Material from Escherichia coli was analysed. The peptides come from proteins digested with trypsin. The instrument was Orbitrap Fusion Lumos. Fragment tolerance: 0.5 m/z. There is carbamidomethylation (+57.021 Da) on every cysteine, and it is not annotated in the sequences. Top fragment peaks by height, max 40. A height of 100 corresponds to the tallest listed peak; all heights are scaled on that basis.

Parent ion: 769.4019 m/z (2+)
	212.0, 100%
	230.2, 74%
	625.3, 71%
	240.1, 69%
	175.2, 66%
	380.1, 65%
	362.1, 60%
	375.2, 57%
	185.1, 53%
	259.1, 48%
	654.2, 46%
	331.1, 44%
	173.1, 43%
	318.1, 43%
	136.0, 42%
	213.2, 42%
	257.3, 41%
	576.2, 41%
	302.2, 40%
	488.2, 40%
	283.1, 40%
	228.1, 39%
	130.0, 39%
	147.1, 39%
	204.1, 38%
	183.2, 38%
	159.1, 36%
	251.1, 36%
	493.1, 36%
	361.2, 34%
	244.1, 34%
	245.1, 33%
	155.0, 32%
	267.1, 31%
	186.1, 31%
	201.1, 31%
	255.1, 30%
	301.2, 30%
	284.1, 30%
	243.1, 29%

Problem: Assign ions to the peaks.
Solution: b3 at 230.2; y6 at 625.3; y4 at 375.2; y3 at 318.1; y5 at 488.2; b4-H2O at 283.1; y1 at 147.1; y2 at 204.1; b4 at 301.2

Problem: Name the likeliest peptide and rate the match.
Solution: GATAEQLLEHLGNGK, probability 99%

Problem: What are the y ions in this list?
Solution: y1, y2, y3, y4, y5 and y6.